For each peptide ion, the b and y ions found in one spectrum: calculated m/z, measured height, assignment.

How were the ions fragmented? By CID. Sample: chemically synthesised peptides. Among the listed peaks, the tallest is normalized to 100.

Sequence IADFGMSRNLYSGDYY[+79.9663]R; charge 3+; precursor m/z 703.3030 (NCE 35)
    '291.110','1' (y3++)
    '300.155','14' (b3+)
    '348.623','2' (y4++)
    '377.134','1' (y5++)
    '418.149','7' (y2+)
    '420.650','11' (y6++)
    '439.713','3' (b8++)
    '447.224','8' (b4+)
    '496.735','12' (b9++)
    '502.181','17' (y7++)
    '504.245','6' (b5+)
    '553.277','50' (b10++)
    '558.724','3' (y8++)
    '581.212','19' (y3+)
    '615.745','4' (y9++)
    '635.286','63' (b6+)
    '678.324','20' (b12++)
    '693.796','6' (y10++)
    '696.239','12' (y4+)
    '722.318','2' (b7+)
    '737.312','35' (y11++)
    '753.260','44' (y5+)
    '764.348','9' (b14++)
    '802.832','9' (y12++)
    '831.343','87' (y13++)
    '840.292','100' (y6+)
    '845.880','2' (b15++)
    '878.419','6' (b8+)
    '904.877','47' (y14++)
    '962.390','60' (y15++)
    '967.395','2' (b16++)
    '992.462','7' (b9+)
    '997.909','29' (y16++)
    '1003.356','37' (y7+)
    '1105.546','13' (b10+)
    '1116.440','2' (y8+)
    '1268.609','4' (b11+)

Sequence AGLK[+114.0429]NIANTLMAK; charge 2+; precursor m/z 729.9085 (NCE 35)
    '218.150','3' (y2+)
    '242.150','3' (b3+)
    '339.186','6' (y6++)
    '349.190','17' (y3+)
    '356.211','13' (b6++)
    '391.730','2' (b7++)
    '431.247','3' (y8++)
    '448.751','4' (b8++)
    '462.274','8' (y4+)
    '484.288','37' (b4+)
    '488.268','5' (y9++)
    '499.275','6' (b9++)
    '555.817','6' (b10++)
    '563.322','16' (y5+)
    '598.331','28' (b5+)
    '609.337','42' (y10++)
    '621.337','6' (b11++)
    '656.856','8' (b12++)
    '665.879','43' (y11++)
    '677.365','27' (y6+)
    '694.390','28' (y12++)
    '711.415','100' (b6+)
    '748.402','73' (y7+)
    '782.452','13' (b7+)
    '861.486','24' (y8+)
    '896.495','9' (b8+)
    '975.529','63' (y9+)
    '997.543','4' (b9+)
    '1110.627','11' (b10+)
    '1217.667','6' (y10+)
    '1241.667','12' (b11+)
    '1312.704','12' (b12+)
    '1330.751','3' (y11+)

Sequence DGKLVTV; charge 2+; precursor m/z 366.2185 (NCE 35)
    '118.086','23' (y1+)
    '173.056','6' (b2+)
    '219.134','58' (y2+)
    '301.151','4' (b3+)
    '307.679','12' (b6++)
    '308.705','3' (y6++)
    '318.202','4' (y3+)
    '414.235','4' (b4+)
    '431.286','7' (y4+)
    '513.303','67' (b5+)
    '559.381','7' (y5+)
    '614.351','100' (b6+)